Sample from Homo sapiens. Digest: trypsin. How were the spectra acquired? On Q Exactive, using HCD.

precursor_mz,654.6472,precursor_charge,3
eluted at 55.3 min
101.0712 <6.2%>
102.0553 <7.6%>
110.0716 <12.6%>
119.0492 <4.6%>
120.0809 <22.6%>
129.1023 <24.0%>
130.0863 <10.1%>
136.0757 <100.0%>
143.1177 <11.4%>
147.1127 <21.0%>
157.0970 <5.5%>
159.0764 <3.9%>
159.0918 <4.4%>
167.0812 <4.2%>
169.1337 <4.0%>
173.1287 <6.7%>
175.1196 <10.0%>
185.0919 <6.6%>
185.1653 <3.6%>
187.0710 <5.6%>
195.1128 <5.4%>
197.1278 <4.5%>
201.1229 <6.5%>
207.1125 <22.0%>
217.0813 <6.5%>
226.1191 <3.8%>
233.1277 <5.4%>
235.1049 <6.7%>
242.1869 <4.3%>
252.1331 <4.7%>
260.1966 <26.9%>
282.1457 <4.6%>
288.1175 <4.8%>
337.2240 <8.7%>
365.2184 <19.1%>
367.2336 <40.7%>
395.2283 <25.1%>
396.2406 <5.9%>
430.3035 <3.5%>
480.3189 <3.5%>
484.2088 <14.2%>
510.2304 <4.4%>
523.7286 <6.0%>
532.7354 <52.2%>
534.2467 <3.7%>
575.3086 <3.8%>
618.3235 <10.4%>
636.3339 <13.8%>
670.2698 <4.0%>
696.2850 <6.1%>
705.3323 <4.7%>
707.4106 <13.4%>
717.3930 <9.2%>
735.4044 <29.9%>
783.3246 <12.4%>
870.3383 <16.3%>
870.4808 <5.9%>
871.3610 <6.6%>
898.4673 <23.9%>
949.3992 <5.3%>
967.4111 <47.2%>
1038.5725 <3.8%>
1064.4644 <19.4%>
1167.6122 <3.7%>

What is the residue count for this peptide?
Peptide length = 19 residues.

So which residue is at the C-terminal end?
That is arginine (R).

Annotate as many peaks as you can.
y1 +R = 175.12; y4 +DYG = 510.23; y7 +SGE = 783.32; y9 +PS = 967.41; y9^2 = 484.21; y10 +P = 1064.46; y10^2 = 532.74; b2 +PP = 195.11; b3 +G = 252.13; b4 +L = 365.22; b7 +PSS = 636.33; b8 +V = 735.40; b9 +Y = 898.47; y9-H2O = 949.40; y10-H2O^2 = 523.73; b7-H2O = 618.32; b8-H2O = 717.39; a4 = 337.22; a8 = 707.41; int(PS-CO) = 157.10; int(GE-CO) = 159.08; int(PS-H2O) = 167.08; int(PS) = 185.09; int(GE) = 187.07; int(PPS) = 282.15; imm(E) = 102.06; imm(Y) = 136.08

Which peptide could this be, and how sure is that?
PPGLPSSVYPPSSGEDYGR (high, 99%)

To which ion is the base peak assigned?
The peak at m/z 136.0757 comes from imm(Y), that is, the immonium ion of tyrosine.

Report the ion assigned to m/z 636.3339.
Peak m/z 636.3339 -> b7: the first 7 residues (PPGLPSS), charge 1+.